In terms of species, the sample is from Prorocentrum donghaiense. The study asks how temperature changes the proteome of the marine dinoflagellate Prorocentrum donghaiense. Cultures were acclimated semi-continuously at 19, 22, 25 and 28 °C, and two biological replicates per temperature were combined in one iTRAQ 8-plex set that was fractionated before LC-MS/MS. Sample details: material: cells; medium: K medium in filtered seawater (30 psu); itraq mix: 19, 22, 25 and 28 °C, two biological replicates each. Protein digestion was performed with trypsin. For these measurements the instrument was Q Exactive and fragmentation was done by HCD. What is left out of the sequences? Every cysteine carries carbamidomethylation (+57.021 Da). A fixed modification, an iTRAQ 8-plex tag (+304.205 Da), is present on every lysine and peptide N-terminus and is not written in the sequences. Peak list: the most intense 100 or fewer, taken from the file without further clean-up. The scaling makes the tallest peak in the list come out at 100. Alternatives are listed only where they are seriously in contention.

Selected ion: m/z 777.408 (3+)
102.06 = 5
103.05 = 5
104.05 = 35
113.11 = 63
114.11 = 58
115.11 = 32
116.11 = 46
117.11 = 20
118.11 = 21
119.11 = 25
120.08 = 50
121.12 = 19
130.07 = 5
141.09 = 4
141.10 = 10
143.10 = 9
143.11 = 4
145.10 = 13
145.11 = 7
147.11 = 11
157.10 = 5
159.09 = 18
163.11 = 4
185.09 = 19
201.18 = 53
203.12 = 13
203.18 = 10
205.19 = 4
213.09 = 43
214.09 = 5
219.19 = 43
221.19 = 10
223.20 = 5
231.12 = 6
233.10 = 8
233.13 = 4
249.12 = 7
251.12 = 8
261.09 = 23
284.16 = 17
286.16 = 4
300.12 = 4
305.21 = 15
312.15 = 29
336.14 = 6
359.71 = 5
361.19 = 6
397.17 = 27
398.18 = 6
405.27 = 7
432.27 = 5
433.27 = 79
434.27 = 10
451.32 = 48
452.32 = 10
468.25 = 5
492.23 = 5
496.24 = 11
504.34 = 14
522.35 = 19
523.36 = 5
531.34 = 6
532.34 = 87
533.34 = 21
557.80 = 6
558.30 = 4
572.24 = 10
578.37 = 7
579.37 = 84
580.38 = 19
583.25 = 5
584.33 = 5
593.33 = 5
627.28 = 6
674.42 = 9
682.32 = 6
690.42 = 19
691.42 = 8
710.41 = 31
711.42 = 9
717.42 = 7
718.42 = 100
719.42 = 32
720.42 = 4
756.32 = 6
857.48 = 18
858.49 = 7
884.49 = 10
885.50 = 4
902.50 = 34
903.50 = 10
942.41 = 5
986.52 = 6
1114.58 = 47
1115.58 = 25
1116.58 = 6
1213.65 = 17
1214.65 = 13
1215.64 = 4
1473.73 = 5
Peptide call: QVWPSPDVMEFMGAK [0.99]
Mods: only the fixed ones; Chemical formula: C92[13C]14H164N24[15N]2O28S2; Order not fixed by the main ion series: P4-S5, P6-D7
Fragment ions:
ion	m/z
immonium E	102.06
immonium M	104.05
reporter ion	113.11
reporter ion	114.11
reporter ion	115.11
reporter ion	116.11
reporter ion	117.11
reporter ion	118.11
reporter ion	119.11
reporter ion	121.12
PS-CO internal	157.10
immonium W	159.09
PS internal	185.09
VM-CO internal	203.12
PD internal	213.09
PD internal iso1	214.09
VM internal	231.12
ME-CO internal	233.10
ME internal	261.09
VW internal	286.16
SPD internal	300.12
cleaved tag	305.21
PDV internal	312.15
FMG internal	336.14
PSPD internal	397.17
PSPD internal iso1	398.18
a1	405.27
b1	433.27
b1 iso1	434.27
y1	451.32
y1 iso1	452.32
PSPDV internal	496.24
a2	504.34
y2	522.35
y2 iso1	523.36
b2	532.34
b2 iso1	533.34
PDVME internal	572.24
y3	579.37
y3 iso1	580.38
a3	690.42
a3 iso1	691.42
y4	710.41
y4 iso1	711.42
b3	718.42
b3 iso1	719.42
b3 iso2	720.42
y5	857.48
y5 iso1	858.49
b5-H2O	884.49
b5-H2O iso1	885.50
b5	902.50
b5 iso1	903.50
y6	986.52
b7	1114.58
b7 iso1	1115.58
b7 iso2	1116.58
b8	1213.65
b8 iso1	1214.65
b10	1473.73